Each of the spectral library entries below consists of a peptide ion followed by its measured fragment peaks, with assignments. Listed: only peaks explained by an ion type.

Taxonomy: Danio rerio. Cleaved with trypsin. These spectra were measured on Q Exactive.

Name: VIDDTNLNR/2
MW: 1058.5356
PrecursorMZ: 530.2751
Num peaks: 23
74.060 2 T immonium
86.097 92 L/I immonium
88.040 3 D immonium
112.087 2 R-NH3 immonium
158.092 3 y1-NH3
175.118 16 y1
185.164 100 a2
201.123 4 ID-CO internal
213.159 15 b2
229.118 3 ID internal
231.060 2 DD internal
272.134 5 y2-NH3
289.161 5 y2
328.185 2 b3
402.244 5 y3
516.288 7 y4
617.334 34 y5
715.334 2 y6-NH3
732.361 28 y6
829.375 7 y7-H2O
830.363 6 y7-NH3
847.387 90 y7
960.472 10 y8
Conf.: 99%

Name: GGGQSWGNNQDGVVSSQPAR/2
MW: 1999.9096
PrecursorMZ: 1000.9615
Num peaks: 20
175.119 26 y1
186.087 11 GQ internal
326.180 9 y3-NH3
343.207 68 y3
387.161 7 b5
471.271 19 y4
555.224 9 b6-H2O
558.299 28 y5
645.330 100 y6
744.401 69 y7
900.489 61 y9
991.961 8 p-H2O 2+
1015.519 42 y10
1143.568 29 y11
1257.609 28 y12
1371.661 22 y13
1411.666 13 y14-NH3
1428.681 80 y14
1614.773 23 y15
1701.815 9 y16
Conf.: 99%

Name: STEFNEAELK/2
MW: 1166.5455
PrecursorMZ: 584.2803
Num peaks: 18
84.045 27 E-H2O immonium
84.081 49 K-NH3 immonium
86.097 100 L/I immonium
87.056 12 N immonium
102.055 36 E immonium
120.081 50 F immonium
129.102 59 y1-H2O
130.086 27 y1-NH3
147.113 51 y1
161.092 37 a2
171.076 46 b2-H2O
189.087 33 b2
260.196 28 y2
300.119 23 b3-H2O
460.276 14 y4
703.363 36 y6
850.430 35 y7
979.469 26 y8
Conf.: 99%